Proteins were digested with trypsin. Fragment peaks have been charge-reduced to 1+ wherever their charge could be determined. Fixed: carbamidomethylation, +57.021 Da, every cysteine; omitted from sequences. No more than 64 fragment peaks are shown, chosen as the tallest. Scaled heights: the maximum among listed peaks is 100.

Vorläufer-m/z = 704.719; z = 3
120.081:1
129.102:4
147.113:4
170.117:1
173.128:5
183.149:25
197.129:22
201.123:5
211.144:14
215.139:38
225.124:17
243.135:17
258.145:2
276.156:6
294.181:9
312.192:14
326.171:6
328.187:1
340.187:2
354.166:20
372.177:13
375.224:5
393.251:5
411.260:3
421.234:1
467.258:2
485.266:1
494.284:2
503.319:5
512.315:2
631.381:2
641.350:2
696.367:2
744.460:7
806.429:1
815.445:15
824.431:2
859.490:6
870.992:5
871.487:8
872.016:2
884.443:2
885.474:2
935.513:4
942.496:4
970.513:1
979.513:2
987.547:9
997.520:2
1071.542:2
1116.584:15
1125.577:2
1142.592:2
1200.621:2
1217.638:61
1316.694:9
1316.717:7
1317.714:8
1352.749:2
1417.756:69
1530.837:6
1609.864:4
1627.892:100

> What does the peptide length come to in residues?
18 residues.

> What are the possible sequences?
ELELPITVTEQDIQKVEK (near certain)

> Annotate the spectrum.
y1+ = 147.113; y2+ = 276.156; y3+ = 375.224; y4+ = 503.319; y5+ = 631.381; y6+ = 744.460; y7+ = 859.490; y8+ = 987.547; y9+ = 1116.584; y10+ = 1217.638; y11+ = 1316.717; y12+ = 1417.756; y13+ = 1530.837; y14+ = 1627.892; y15++ = 870.992; y16++ = 935.513; b2+ = 243.135; b3+ = 372.177; b4+ = 485.266; y1-H2O+ = 129.102; y2-H2O+ = 258.145; y8-NH3+ = 970.513; y10-NH3+ = 1200.621; b2-H2O+ = 225.124; b3-H2O+ = 354.166; a2+ = 215.139; int(TV-CO) = 173.128; int(LP-CO) = 183.149; int(TV) = 201.123; int(LP) = 211.144; int(PIT-H2O) = 294.181; int(PIT) = 312.192; int(ELP) = 340.187; int(PITV) = 411.260; int(PITVTE) = 641.350; y15++ M+1 = 871.487; y11+ M+1 = 1317.714

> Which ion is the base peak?
m/z 1627.892, ion y14+, the last 14 residues (PITVTEQDIQKVEK), charge 1+.

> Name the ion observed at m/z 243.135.
Ion b2+ is the peak at m/z 243.135: the first 2 residues (EL), charge 1+.